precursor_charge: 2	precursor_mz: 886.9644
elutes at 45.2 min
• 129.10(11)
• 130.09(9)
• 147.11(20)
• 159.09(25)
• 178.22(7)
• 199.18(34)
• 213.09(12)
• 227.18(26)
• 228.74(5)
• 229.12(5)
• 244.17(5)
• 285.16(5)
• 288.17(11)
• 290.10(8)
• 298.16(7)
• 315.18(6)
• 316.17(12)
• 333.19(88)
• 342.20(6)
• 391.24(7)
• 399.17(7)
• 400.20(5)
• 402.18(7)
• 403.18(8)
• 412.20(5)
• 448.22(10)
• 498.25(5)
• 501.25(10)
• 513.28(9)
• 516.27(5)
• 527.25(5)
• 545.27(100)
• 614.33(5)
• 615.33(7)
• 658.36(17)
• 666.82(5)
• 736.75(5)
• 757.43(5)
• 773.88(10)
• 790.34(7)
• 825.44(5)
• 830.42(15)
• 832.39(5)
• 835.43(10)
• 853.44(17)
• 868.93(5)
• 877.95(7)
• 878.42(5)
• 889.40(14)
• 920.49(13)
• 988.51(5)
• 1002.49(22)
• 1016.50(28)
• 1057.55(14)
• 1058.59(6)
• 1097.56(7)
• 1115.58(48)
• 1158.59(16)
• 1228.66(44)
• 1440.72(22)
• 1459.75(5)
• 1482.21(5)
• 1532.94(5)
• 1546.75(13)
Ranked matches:
  LLSSDVTHYVIPDWK [very high, 99%]
Mods: none
Molecular formula: C83H125N19O24
Explained intensity: 80%
Observed mass: 1771.914 Da
Ion assignments:
• 129.10(11) = y1-H2O
• 130.09(9) = y1-NH3
• 147.11(20) = y1
• 159.09(25) = W immonium
• 178.22(7) = n/a
• 199.18(34) = a2
• 213.09(12) = PD internal
• 227.18(26) = b2
• 228.74(5) = n/a
• 229.12(5) = n/a
• 244.17(5) = n/a
• 285.16(5) = n/a
• 288.17(11) = n/a
• 290.10(8) = SSD internal
• 298.16(7) = n/a
• 315.18(6) = y2-H2O
• 316.17(12) = y2-NH3
• 333.19(88) = y2
• 342.20(6) = n/a
• 391.24(7) = n/a
• 399.17(7) = PDW internal
• 400.20(5) = HYV internal
• 402.18(7) = THY internal
• 403.18(8) = LSSD internal
• 412.20(5) = n/a
• 448.22(10) = y3
• 498.25(5) = b5-H2O
• 501.25(10) = VTHY internal
• 513.28(9) = HYVI internal
• 516.27(5) = b5
• 527.25(5) = y4-H2O
• 545.27(100) = y4
• 614.33(5) = n/a
• 615.33(7) = n/a
• 658.36(17) = y5
• 666.82(5) = n/a
• 736.75(5) = n/a
• 757.43(5) = y6
• 773.88(10) = y13²⁺
• 790.34(7) = n/a
• 825.44(5) = n/a
• 830.42(15) = y14²⁺
• 832.39(5) = n/a
• 835.43(10) = b8-H2O
• 853.44(17) = b8
• 868.93(5) = n/a
• 877.95(7) = n/a
• 878.42(5) = n/a
• 889.40(14) = n/a
• 920.49(13) = y7
• 988.51(5) = a9
• 1002.49(22) = n/a
• 1016.50(28) = b9
• 1057.55(14) = y8
• 1058.59(6) = n/a
• 1097.56(7) = b10-H2O
• 1115.58(48) = b10
• 1158.59(16) = y9
• 1228.66(44) = b11
• 1440.72(22) = b13
• 1459.75(5) = n/a
• 1482.21(5) = n/a
• 1532.94(5) = n/a
• 1546.75(13) = y13

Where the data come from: Sample details: run type: standard. Fragmentation by HCD. Material: synthetic peptides.